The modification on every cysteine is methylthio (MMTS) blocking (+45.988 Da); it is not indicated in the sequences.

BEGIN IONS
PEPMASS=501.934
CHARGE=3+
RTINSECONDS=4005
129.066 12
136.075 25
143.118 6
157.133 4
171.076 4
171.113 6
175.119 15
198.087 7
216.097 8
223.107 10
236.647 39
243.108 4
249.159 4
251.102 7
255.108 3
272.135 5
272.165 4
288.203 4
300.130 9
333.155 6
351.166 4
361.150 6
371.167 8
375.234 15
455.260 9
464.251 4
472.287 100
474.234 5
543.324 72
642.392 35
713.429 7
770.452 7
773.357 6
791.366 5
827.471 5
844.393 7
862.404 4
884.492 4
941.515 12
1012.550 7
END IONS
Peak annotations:
- y1 +R, 175.119
- y2 +I, 288.203
- y3 +S, 375.234
- y4 +P, 472.287
- y4(2+), 236.647
- y5 +A, 543.324
- y5(2+), 272.165
- y6 +V, 642.392
- y7 +A, 713.429
- y8 +G, 770.452
- y9 +G, 827.471
- y10 +G, 884.492
- y11 +G, 941.515
- y12 +A, 1012.550
- b2 +GA, 129.066
- b3 +S, 216.097
- b10, 791.366
- b11 +A, 862.404
- y4-NH3, 455.260
- b3-H2O, 198.087
- b4-H2O, 361.150
- b5-H2O, 474.234
- b10-H2O, 773.357
- b11-H2O, 844.393
- int AV-CO, 143.118
- int AV, 171.113
- int SY-CO, 223.107
- int AGGG, 243.108
- int SY, 251.102
- imm(Y), 136.075
Best hit: GASYLAGGGGAVAPSIR
Posterior probability: 99%
Alternatives: none
Modifications: none; Matched intensity: 90%; Bonds covered: 14 of 16; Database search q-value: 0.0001; Order not shown by the fragments: G1-A2, Y4-L5

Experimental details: The sample was obtained from Marchantia polymorpha. Peptides were produced with trypsin as the protease. Precursors were fragmented using HCD; instrument: Orbitrap Exploris 480.